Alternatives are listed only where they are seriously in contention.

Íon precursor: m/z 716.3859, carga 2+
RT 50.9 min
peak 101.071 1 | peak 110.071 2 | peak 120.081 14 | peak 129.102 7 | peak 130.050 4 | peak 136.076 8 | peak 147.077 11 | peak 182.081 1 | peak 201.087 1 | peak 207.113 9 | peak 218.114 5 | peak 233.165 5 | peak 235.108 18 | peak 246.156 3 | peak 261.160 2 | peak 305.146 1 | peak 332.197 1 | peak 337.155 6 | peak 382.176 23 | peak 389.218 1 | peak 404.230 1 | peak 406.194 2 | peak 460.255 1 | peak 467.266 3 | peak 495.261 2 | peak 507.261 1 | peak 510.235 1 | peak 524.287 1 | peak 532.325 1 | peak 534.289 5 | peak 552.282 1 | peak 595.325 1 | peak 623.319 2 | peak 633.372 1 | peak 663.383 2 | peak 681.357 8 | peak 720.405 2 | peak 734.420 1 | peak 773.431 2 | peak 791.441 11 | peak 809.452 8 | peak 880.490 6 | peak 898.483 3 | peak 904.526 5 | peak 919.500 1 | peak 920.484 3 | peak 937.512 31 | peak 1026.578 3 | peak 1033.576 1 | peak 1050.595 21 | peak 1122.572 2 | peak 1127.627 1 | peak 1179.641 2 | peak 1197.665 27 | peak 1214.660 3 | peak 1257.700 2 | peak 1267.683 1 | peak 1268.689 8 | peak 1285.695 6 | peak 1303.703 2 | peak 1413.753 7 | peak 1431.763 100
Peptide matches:
1) YAFLGAKFKTSAQ (confident)
Modified residues: none
Molecular formula: C68H102N16O18
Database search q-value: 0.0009
Source protein: C-X-C chemokine receptor type 4 (CXCR4, P61073)
Order not shown by the fragments: Y1-A2
Annotation: 101.071 is Imm-Q, 120.081 is Imm-F, 130.050 is y1-NH3, 136.076 is Imm-Y, 147.077 is y1, 201.087 is y2-NH3, 207.113 is a2, 218.114 is y2, 233.165 is internal FL-CO, 235.108 is b2, 261.160 is internal FL, 305.146 is y3, 332.197 is internal AFL, 382.176 is b3, 389.218 is internal AFLG, 404.230 is internal GAKF, 406.194 is y4, 460.255 is y9-H2O 2+, 467.266 is a4, 495.261 is b4, 524.287 is a5, 534.289 is y5, 552.282 is b5, 595.325 is a6, 623.319 is b6, 681.357 is y6, 791.441 is y7-H2O, 809.452 is y7, 880.490 is y8, 898.483 is b8, 919.500 is y9-H2O, 920.484 is y9-NH3, 937.512 is y9, 1026.578 is b9, 1033.576 is y10-NH3, 1050.595 is y10, 1127.627 is b10, 1197.665 is y11, 1214.660 is b11, 1257.700 is a12, 1267.683 is b12-H2O, 1285.695 is b12, 1431.763 is precursor

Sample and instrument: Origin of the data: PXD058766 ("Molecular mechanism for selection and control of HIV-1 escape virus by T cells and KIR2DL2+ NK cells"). Species listed for the study: Homo sapiens and Human immunodeficiency virus 1. Sample details: strain: CD4.221-C*12:02; material: B lymphoblastoid cells; treatment: HIV-1 NL4-3 PolV472A infection; genotype: virus Pol V472A mutant; time: 3 days post infection; extract: HLA class I peptides (W6/32 immunoprecipitation); fraction: even fraction pool. Sample preparation did not include digestion with a protease. The mass spectrometer was Q Exactive HF.